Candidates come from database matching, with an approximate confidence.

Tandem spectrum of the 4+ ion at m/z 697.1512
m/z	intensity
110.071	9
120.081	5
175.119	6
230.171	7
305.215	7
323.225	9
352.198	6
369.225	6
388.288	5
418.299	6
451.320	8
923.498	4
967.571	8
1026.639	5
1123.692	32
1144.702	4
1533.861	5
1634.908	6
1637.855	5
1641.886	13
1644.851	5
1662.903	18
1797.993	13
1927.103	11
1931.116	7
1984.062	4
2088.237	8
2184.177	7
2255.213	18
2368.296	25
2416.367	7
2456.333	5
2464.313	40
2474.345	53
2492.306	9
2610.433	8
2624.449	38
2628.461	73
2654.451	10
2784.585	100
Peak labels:
- 175.119: y1
- 305.215: tag ion
- 352.198: y3-NH3
- 369.225: y3
- 418.299: b1
- 1026.639: y6
- 1123.692: y7
- 1144.702: b8
- 1533.861: b11
- 1634.908: a12
- 1641.886: y11
- 1662.903: b12
- 1797.993: y12
- 1984.062: y14
- 2184.177: y16
- 2255.213: y17
- 2368.296: y18
Putative peptide: [TMTpro]-IIASLADRPYEEPPQK[TMTpro]PPR
P(correct): 99%
Close rivals: nothing close
Precursor mass error: -1.0 ppm | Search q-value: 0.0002 | Protein: Ankyrin repeat and sterile alpha motif domain containing 1A (Anks1a, A0A8I6AJG9) | Position in protein: 819-837 | Taxon: Rattus norvegicus | Precursor neutral mass: 2784.576 Da | Residues whose order the peaks leave open: S4-L5, A6-D7, P9-E11, P14-K16

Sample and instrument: Sample origin: Rattus norvegicus. The sample: material: hippocampus; time: young adult (8 weeks old at start); tmt mix: ethanol gavage and water gavage rats; fraction: 10. Cleavage enzyme: trypsin. The measurements were made on Q Exactive HF.